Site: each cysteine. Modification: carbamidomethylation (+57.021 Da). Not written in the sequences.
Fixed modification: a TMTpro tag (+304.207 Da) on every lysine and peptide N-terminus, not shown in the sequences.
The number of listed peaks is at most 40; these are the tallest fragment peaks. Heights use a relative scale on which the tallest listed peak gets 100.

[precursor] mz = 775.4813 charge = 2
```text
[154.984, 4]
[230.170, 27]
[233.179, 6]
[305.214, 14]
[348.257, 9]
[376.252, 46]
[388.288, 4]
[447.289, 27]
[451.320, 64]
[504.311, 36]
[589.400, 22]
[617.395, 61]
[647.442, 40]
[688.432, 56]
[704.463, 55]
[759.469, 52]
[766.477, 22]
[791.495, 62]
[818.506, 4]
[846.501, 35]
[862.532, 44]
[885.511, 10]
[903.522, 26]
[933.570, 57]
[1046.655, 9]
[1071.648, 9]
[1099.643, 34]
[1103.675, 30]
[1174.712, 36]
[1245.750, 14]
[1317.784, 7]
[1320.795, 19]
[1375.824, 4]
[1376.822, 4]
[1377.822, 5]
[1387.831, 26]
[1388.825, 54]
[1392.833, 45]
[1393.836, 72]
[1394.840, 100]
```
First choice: AAGIAASGPVK
Estimated confidence: almost certain
Alternatives: nothing close
Modified residues: only the fixed ones | Molecular formula: C57[13C]14H122N14[15N]4O19 | Calculated monoisotopic mass: 1548.9485 Da | Precursor mass error: -0.3 ppm | Bonds covered: 9 of 10 | Protein: Microtubule-associated protein 1B (Map1b, P14873) | Species: Mus musculus | Residues the ladder does not order: P9-V10
Peak assignments:
cleaved tag: 305.214
a1+: 348.257
b1+: 376.252
b2+: 447.289
y1+: 451.320
b3+: 504.311
a4+: 589.400
b4+: 617.395
y3+: 647.442
b5+: 688.432
y4+: 704.463
b6+: 759.469
precursor-H2O++: 766.477
y5+: 791.495
a7+: 818.506
b7+: 846.501
y6+: 862.532
b8-H2O+: 885.511
b8+: 903.522
y7+: 933.570
y8+: 1046.655
a10+: 1071.648
b10+: 1099.643
y9+: 1103.675
y10+: 1174.712

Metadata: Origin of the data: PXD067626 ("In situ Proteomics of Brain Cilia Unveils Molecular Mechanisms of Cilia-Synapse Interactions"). organism=Mus musculus. Conditions of this sample: extract: streptavidin-enriched biotinylated proteins; fraction: fraction 8. The protease used was trypsin. Fragmentation was carried out by HCD.